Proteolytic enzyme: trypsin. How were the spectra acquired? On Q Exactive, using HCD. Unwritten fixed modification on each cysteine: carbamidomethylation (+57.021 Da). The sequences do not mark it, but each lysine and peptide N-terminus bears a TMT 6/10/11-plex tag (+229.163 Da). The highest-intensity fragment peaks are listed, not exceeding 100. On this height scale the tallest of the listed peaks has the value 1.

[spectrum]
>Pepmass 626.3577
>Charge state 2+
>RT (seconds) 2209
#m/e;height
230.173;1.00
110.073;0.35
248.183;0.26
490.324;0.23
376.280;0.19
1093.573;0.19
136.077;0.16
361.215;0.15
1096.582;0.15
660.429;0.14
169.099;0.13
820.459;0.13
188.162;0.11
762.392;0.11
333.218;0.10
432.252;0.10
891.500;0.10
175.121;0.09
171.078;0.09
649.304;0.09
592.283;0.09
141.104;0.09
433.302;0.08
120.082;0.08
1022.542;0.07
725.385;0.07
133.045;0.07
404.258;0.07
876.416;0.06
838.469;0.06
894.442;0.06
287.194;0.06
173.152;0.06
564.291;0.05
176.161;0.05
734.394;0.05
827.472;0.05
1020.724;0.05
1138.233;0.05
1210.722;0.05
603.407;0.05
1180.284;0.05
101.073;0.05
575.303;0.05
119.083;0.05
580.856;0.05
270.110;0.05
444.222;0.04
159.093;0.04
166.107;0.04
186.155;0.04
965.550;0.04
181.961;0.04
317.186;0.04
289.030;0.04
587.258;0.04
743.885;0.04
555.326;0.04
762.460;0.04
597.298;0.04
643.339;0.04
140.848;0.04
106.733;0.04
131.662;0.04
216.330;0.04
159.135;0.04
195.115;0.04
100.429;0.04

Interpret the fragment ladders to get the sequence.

The precursor, m/z 626.3577 with charge state 2+, has neutral mass 1250.701 Da.

y ladder from the C-terminus, baseline water + proton = 19.018:
y1 376.280: +357.262 = K(+229.16)
y2 433.302: +57.022 = G
y3 490.324: +57.022 = G
y4 603.407: +113.083 = L/I
y5 660.429: +57.022 = G
y6 820.459: +160.030 = C(+57.02)
y7 891.500: +71.041 = A
Beyond the last y ion, up to the whole peptide (MH+): 360.21 = M with the terminal +229.16

b series, N-terminal end first, starting from the mass of a proton (1.007):
b1 361.215: +360.208 = M with the terminal +229.16
b2 432.252: +71.037 = A
b3 592.283: +160.031 = C(+57.02)
b4 649.304: +57.021 = G
b5 762.392: +113.088 = L/I
Taking water and the last b ion from MH+ leaves 471.31 = a gap that may be K(+229.16) + N (this step gives no order)

The match is the peptide MACGLGGK. Its calculated mass is 1250.688 Da. The ladders do not distinguish L from I.

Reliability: near certain
Marked peaks: 230.17 intact tag | 490.32 y3 | 376.28 y1 | 361.22 b1 | 660.43 y5 | 820.46 y6 | 762.39 b5 | 333.22 a1 | 432.25 b2 | 891.50 y7 | 649.30 b4 | 592.28 b3 | 433.30 y2 | 133.05 imm(C(cam)) | 404.26 a2 | 564.29 a3 | 734.39 a5 | 603.41 y4